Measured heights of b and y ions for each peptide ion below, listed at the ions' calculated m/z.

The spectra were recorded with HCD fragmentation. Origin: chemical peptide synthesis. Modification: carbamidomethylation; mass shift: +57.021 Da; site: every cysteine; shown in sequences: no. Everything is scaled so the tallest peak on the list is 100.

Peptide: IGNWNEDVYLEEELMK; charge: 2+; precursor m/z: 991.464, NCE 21
147.11 [13%] y1;
171.11 [3%] b2;
278.15 [15%] y2;
285.16 [27%] b3;
391.24 [13%] y3;
471.24 [25%] b4;
520.28 [12%] y4;
585.28 [19%] b5;
649.32 [20%] y5;
714.32 [20%] b6;
778.37 [35%] y6;
829.35 [19%] b7;
849.39 [21%] y13(2+);
891.45 [48%] y7;
906.41 [26%] y14(2+);
928.42 [32%] b8;
934.92 [19%] y15(2+);
1054.51 [100%] y8;
1091.48 [17%] b9;
1153.58 [25%] y9;
1204.56 [14%] b10;
1268.61 [53%] y10;
1333.61 [5%] b11;
1397.65 [27%] y11;
1511.69 [27%] y12

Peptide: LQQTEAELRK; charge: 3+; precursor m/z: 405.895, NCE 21
147.11 [1%] y1;
208.65 [2%] y3(2+);
242.15 [29%] b2;
303.21 [1%] y2;
308.69 [10%] y5(2+);
370.21 [2%] b3;
373.21 [2%] y6(2+);
416.30 [6%] y3;
423.74 [14%] y7(2+);
471.26 [2%] b4;
487.77 [100%] y8(2+);
535.29 [2%] b9(2+);
545.34 [5%] y4;
551.80 [48%] y9(2+);
600.30 [2%] b5;
616.38 [6%] y5;
745.42 [2%] y6;
846.47 [2%] y7

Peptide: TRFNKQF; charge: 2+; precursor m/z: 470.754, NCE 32
166.09 [16%] y1;
258.16 [14%] b2;
294.14 [6%] y2;
324.18 [6%] b5(2+);
388.21 [47%] b6(2+);
405.22 [6%] b3;
519.27 [43%] b4;
647.36 [100%] b5;
775.42 [7%] b6